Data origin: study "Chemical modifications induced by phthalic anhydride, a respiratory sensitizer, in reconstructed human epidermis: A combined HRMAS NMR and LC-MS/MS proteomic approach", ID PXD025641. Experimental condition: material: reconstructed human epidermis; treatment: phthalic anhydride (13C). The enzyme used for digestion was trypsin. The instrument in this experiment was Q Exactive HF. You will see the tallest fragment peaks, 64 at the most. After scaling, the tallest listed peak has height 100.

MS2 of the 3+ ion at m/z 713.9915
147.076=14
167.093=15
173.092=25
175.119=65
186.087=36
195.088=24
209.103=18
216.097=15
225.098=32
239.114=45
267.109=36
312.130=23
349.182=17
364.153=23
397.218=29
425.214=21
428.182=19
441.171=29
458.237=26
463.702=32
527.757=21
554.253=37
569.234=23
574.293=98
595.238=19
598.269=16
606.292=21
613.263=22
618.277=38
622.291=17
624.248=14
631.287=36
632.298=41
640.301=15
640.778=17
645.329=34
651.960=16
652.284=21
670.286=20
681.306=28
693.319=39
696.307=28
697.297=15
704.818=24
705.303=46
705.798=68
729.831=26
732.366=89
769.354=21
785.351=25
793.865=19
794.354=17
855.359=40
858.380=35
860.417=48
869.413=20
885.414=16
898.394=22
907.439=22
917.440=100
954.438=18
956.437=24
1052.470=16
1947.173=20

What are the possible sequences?
VSTHEQSESTHGQSAPSTGGR, very strong, 99%

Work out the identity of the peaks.
  175.119 y1
  216.097 TGG internal
  397.218 a4
  425.214 b4
  527.757 y11^2
  554.253 b5
  574.293 y6
  618.277 y18^3
  640.778 b12^2
  645.329 y7
  651.960 y19^3
  696.307 b13-NH3^2
  704.818 b13^2
  729.831 y15^2
  732.366 y8
  769.354 b7
  785.351 y16-NH3^2
  793.865 y16^2
  858.380 y17^2
  860.417 y9
  898.394 b8
  917.440 y10